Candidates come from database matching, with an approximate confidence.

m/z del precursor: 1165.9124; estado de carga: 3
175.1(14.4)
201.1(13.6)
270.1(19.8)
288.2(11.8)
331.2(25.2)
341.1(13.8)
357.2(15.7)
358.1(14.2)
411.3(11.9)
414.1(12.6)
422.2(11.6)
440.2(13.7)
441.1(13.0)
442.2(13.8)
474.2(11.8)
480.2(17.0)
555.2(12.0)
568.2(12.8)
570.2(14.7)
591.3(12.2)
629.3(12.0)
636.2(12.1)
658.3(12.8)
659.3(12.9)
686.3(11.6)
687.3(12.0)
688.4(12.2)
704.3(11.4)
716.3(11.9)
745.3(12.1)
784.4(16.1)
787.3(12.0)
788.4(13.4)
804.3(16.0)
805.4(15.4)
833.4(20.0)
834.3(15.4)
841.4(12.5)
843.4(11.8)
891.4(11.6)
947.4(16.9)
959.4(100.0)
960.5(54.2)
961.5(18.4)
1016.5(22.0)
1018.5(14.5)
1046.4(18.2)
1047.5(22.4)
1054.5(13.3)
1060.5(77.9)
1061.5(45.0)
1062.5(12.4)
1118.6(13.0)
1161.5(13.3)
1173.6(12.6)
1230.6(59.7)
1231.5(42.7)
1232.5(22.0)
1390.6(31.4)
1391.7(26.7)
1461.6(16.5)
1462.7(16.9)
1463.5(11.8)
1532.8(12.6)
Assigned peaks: 175.1 y1 +R | 331.2 y3 +GV | 591.3 y5 +ME | 704.3 y6 +L | 805.4 y7 +T | 959.4 y9 +PG | 480.2 y9^2+ | 1060.5 y10 +T | 1173.6 y11 +I | 1230.6 y12 +G | 1390.6 y13 +C[+57.0215] | 1461.6 y14 +A | 1532.8 y15 +A | 341.1 b3 +PDK | 440.2 b4 +V | 788.4 b7 +YNA | 1046.4 b9 +EE | 659.3 b12^2+ +LAS | 442.2 y4-H2O | 687.3 y6-NH3 | 422.2 b4-H2O | 843.4 b16-H2O^2+ | 1018.5 b19^2+ or a9 | 960.5 y9 isotope | 1231.5 y12 isotope | 1391.7 y13 isotope | 1462.7 y14 isotope
Proposed sequence: PDKVYNAEELASGETVLFAAC[+57.0215]GITPGTLMEGVR 99%
Mods: carbamidomethylation on C21; Precursor mass error: +2.6 ppm; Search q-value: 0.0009; Protein match: D-fructose 1,6-bisphosphatase class 2/sedoheptulose 1,7-bisphosphatase (Tery_0948, Q117I5); Protein positions: 275-307; Precursor neutral mass: 3494.715 Da; Cleavage: one end was not made by the enzyme

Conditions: Taxon: Trichodesmium erythraeum IMS101. Sample details: strain: IMS101. Protein digestion was performed with trypsin. Which instrument? Orbitrap Fusion. Fragment m/z values are accurate only to about 0.5.